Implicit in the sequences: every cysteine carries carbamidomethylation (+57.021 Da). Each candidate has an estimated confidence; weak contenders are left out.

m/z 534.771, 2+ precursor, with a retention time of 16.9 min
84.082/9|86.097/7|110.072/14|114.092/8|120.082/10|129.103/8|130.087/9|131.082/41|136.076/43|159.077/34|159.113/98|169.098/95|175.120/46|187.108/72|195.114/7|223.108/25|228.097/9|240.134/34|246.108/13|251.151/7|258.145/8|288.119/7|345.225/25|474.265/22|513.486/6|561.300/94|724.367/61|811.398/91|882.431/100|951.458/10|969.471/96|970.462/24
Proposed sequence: VSASYSEAVR (99%)
Calculated mass: 1067.5247 Da; Cleavages seen: 8 of 9; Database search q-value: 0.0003; Protein match: SGNH hydrolase-type esterase domain-containing protein (SMACR_08835, A0A8S8ZB01); Residues: 191-200; Organism: Sordaria macrospora; Neutral mass: 1067.527 Da; Residues whose order the peaks leave open: A8-V9
Peaks accounted for:
131.082 → int(SA-CO)
136.076 → immonium Y
159.077 → int(SA)
159.113 → a2
169.098 → b2-H2O
175.120 → y1
187.108 → b2
228.097 → int(SAS-H2O)
240.134 → b3-H2O
246.108 → int(SAS)
258.145 → b3
288.119 → int(SEA)
345.225 → y3
474.265 → y4
561.300 → y5
724.367 → y6
811.398 → y7
882.431 → y8
951.458 → y9-H2O
969.471 → y9

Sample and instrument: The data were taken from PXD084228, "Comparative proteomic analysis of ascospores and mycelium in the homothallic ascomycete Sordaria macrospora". The sample originates from Sordaria macrospora. Experimental condition: genotype: wild type; medium: SWG medium. Proteins were subjected to digestion with trypsin. Instrument = Q Exactive HF; fragmentation = HCD.